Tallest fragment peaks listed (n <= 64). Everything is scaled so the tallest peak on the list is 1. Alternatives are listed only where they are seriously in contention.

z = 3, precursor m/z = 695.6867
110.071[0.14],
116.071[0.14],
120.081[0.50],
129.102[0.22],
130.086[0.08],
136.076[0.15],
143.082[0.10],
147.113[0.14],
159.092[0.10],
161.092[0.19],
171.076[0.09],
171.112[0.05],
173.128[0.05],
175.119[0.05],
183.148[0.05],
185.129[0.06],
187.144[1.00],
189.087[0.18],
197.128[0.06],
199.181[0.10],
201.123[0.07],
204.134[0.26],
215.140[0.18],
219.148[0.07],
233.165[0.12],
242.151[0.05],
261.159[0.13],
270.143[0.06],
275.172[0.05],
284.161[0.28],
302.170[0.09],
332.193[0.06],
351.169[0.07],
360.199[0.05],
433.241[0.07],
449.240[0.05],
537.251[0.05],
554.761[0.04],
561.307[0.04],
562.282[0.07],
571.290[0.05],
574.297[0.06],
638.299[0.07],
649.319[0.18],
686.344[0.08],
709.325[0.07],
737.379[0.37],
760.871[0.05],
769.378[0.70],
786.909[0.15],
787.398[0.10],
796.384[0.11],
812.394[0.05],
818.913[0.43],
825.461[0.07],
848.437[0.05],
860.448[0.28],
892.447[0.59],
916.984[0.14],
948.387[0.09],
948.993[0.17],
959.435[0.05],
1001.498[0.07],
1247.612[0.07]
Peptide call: STLFVPRLPDSYATWM(ox)GK
Reliability: 99%
PTMs: oxidation on M16 | Precursor error: -0.9 ppm | Share of listed intensity explained: 75% | Bonds covered: 10 of 17 | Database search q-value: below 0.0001 | From protein: Xaa-Pro dipeptidase (Pepd, Q11136) | Protein positions: 93-110 | Species: Mus musculus | Stretches of unproven order: S1-T2, P6-D10, S11-A13
Marked peaks: 187.144 int(TL-CO), 769.378 y_13 2+, 892.447 y_15 2+, 120.081 Imm-F, 818.913 y_14 2+, 737.379 y_13-CH4SO 2+, 860.448 y_15-CH4SO 2+, 284.161 b_3-H2O, 204.134 y_2, 129.102 y_1-H2O, 161.092 a_2, 189.087 b_2, 215.140 int(TL), 948.993 y_16 2+, 786.909 y_14-CH4SO 2+, 136.076 Imm-Y, 916.984 y_16-CH4SO 2+, 147.113 y_1, 261.159 int(LF), 233.165 int(LF-CO), 159.092 Imm-W, 171.076 b_2-H2O, 302.170 b_3, 130.086 y_1-NH3, 638.299 y_5, 351.169 y_3, 574.297 y_5-CH4SO, 197.128 int(VP), 537.251 y_4, 760.871 y_13-NH3 2+, 959.435 y_8, 449.240 b_4

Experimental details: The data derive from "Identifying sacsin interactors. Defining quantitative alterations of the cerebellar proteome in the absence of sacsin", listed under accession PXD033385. The study's record names Homo sapiens and Mus musculus. Recorded for this sample: strain: C57BL/6; material: cerebellum; genotype: Sacs knockout; extract: whole tissue lysate (8 M urea); method: Orbitrap Exploris 480. Protein digestion was performed with trypsin. Fragmentation type: HCD.